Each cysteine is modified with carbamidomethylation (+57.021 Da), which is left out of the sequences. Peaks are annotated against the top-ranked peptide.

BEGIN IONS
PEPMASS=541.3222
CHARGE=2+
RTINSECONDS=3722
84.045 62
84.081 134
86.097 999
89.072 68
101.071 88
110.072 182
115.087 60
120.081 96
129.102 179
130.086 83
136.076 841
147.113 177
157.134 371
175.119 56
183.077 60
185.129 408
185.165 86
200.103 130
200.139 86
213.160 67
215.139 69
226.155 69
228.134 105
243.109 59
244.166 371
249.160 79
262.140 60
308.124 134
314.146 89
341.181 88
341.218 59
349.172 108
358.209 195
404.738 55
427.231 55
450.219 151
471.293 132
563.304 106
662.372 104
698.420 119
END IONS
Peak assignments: 147.113 y1 +K, 244.166 y2 +P, 358.209 y3 +N, 471.293 y4 +L, 698.420 y6 +NI, 185.129 b2 +LA, 129.102 y1-H2O, 130.086 y1-NH3, 226.155 y2-H2O, 341.181 y3-NH3, 157.134 a2, 200.103 internal AQ, 200.139 internal NI-CO, 228.134 internal NI, 243.109 internal QN, 314.146 internal AQN, 341.218 internal NIL, 427.231 internal AQNI, 84.045 imm(Q-NH3), 84.081 imm(K-NH3), 86.097 imm(L/I), 101.071 imm(Q)
Top candidate: LAAQNILNPK (confident, 99%)
Elemental formula: C48H84N14O14
Calculated mass: 1080.6291 Da
Precursor mass error: +0.6 ppm
Bond coverage: 6 of 9
Cleavage: one end was not made by the enzyme

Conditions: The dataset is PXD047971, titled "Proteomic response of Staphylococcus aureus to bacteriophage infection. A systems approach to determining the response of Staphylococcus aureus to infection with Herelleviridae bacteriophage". This one is from Staphylococcus aureus. The study asks how a phage-resistant clinical Staphylococcus aureus strain of sequence type 239 responds to infection with a Herelleviridae phage. Exponential cultures were either infected with phage vB_SauM-515A1 at MOI 10 or left uninfected for 30 min, in three biological replicates, and analysed by proteomics alongside transcriptomics. Recorded for this sample: strain: SA191REV (sequence type 239); material: cells; medium: LB. The proteins were cleaved with trypsin. MS instrument: Q Exactive HF.